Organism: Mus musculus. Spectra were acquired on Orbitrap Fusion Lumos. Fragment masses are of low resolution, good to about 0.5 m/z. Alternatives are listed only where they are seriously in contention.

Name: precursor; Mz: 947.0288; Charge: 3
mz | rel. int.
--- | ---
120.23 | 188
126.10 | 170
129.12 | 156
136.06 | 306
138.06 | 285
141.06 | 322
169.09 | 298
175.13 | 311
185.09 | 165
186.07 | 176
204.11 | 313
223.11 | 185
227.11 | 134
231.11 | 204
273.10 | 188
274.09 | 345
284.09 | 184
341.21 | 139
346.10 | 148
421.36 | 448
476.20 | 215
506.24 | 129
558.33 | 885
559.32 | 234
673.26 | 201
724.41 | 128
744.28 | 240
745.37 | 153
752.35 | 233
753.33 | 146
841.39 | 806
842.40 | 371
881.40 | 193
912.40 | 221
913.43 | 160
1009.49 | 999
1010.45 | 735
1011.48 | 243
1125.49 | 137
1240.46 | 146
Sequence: S[Phospho]YSRFEEEDDDDDFPAPADGYYR
How sure: 55%
Close rivals: SYS[Phospho]RFEEEDDDDDFPAPADGYYR - 45%
Protein: Synaptic vesicle glycoprotein 2A (Sv2a, Q9JIS5)
Measured neutral mass: 2838.065 Da
Matched peaks (first sequence): y(9) = 1009.49, y(4) = 558.33, y(7) = 841.39, y(9) M+1 = 1010.45, y(7)^2 = 421.36, y(1) = 175.13, imm(Y) = 136.06, y(6) = 744.28, y(4) M+1 = 559.32, b(6)-98 = 752.35, y(8) = 912.40, b(4)-98 = 476.20, y(5) = 673.26, b(7)-98 = 881.40, imm(F) = 120.23, y(8) M+1 = 913.43, b(6)-98 M+1 = 753.33, b(10)-98 = 1240.46, b(9)-98 = 1125.49